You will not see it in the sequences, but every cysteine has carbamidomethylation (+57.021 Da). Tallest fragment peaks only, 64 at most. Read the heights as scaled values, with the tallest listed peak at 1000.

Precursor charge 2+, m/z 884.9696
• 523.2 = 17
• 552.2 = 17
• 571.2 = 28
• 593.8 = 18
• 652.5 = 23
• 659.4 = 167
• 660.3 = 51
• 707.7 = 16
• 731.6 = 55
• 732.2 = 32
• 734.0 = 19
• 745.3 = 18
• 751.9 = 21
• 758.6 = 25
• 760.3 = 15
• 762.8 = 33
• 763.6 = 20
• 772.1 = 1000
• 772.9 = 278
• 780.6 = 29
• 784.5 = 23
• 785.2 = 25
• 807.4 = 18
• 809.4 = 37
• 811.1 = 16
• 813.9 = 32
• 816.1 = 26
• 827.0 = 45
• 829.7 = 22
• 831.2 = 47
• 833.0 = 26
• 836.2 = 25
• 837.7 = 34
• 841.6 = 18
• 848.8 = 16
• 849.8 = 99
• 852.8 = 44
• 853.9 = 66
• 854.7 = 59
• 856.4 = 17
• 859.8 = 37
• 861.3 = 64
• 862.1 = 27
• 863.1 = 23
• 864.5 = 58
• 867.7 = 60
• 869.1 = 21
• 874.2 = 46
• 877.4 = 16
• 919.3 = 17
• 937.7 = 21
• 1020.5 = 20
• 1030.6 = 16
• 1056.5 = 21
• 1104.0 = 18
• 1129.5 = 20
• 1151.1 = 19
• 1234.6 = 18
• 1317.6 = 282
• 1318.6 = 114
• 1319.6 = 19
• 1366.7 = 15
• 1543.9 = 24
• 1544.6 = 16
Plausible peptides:
1. LIPKPAEEGQQGVMSGK 60%
Fragment assignments:
y15^2+ 772.1
y13 1317.6
y13^2+ 659.4
y13 isotope 1318.6

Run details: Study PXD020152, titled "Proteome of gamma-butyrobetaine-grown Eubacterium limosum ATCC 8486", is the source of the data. Sampled organism(s): Eubacterium limosum. The sample: strain: ATCC 8486; genome: CP019962.1; material: cells; treatment: gamma-butyrobetaine as growth substrate; dose: 50 mM; medium: defined anaerobic low salt medium. The protease used was trypsin. Analysis was carried out on Orbitrap Fusion. Fragments were measured at unit resolution, so match them within 0.5 m/z.